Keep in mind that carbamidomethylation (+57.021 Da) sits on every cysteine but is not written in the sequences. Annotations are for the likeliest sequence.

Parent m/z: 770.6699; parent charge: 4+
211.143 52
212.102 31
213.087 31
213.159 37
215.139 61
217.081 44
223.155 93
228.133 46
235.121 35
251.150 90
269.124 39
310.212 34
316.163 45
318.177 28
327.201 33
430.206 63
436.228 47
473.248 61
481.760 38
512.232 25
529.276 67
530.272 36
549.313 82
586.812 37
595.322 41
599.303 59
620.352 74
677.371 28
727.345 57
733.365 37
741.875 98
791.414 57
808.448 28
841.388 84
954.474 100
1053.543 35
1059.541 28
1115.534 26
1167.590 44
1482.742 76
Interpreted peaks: none
Suggested sequence: unassigned

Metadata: Digestion was done with trypsin. How were the ions fragmented? By HCD.